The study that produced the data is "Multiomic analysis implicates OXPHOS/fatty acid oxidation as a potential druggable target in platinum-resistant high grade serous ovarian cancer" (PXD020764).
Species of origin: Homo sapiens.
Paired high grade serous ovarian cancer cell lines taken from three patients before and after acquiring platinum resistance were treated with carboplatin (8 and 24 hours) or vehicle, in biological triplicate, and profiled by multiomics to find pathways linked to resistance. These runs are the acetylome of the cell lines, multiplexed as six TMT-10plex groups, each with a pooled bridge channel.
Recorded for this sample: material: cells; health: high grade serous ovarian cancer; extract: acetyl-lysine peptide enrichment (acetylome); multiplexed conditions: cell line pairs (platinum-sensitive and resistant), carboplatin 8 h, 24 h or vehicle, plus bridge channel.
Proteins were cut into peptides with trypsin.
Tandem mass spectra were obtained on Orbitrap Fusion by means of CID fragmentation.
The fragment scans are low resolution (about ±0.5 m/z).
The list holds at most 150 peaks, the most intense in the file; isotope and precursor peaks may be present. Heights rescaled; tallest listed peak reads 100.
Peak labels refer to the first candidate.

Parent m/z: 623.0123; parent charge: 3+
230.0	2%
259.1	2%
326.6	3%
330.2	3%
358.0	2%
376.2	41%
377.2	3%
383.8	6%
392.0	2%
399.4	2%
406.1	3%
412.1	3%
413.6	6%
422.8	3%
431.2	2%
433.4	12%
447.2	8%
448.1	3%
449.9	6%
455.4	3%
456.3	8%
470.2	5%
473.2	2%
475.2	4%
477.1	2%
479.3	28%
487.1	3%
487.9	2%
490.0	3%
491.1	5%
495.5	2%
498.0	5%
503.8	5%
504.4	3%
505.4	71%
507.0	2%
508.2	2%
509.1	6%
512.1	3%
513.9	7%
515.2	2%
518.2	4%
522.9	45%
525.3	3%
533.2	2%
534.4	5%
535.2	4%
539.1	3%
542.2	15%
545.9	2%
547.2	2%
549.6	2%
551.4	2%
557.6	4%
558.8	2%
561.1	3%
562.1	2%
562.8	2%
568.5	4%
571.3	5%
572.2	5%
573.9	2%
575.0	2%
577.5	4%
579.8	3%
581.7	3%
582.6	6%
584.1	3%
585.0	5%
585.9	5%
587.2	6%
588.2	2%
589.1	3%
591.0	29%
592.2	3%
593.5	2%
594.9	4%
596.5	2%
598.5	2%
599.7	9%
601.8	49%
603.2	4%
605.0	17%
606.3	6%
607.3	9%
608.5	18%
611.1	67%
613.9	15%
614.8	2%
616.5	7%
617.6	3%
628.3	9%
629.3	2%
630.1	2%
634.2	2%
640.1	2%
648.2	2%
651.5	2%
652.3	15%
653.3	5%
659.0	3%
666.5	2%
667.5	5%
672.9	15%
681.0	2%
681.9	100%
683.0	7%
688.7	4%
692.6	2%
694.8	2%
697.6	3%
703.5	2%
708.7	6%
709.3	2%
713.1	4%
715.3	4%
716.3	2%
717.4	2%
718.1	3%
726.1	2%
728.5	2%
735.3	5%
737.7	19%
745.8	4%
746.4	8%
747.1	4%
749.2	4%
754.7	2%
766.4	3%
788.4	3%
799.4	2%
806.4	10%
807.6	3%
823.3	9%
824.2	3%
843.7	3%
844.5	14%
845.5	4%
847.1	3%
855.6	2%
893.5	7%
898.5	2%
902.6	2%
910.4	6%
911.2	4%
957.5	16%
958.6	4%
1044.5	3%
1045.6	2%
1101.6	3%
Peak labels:
376.2 → y1
377.2 → y1+i
479.3 → b6^2
505.4 → y2
522.9 → b7^2
542.2 → b8-18^2
599.7 → b9-17^2 or b9-18^2
608.5 → b9^2
628.3 → b3
629.3 → b3+i
652.3 → y3
653.3 → y3+i
672.9 → b10-18^2
681.9 → b10^2
715.3 → b4
716.3 → b4+i
737.7 → b11-18^2 or b11-17^2
766.4 → y4
806.4 → y5-17
807.6 → y5-17+i
823.3 → y5
824.2 → y5+i
844.5 → b5
845.5 → b5+i
910.4 → y6
911.2 → y6+i
957.5 → b6
958.6 → b6+i
1044.5 → b7
1045.6 → b7+i
1101.6 → b8
Possible peptides:
1. [+229.1629]-DLK[+42.0106]SELSGNFEK[+229.1629] [confident]
Molecular formula: C77[13C]8H137N17[15N]2O27
Mass error: +0.6 ppm
Bonds covered: 9 of 11
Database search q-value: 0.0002
Protein: Annexin A11 (ANXA11, P50995)
Organism: Homo sapiens
Observed mass: 1866.015 Da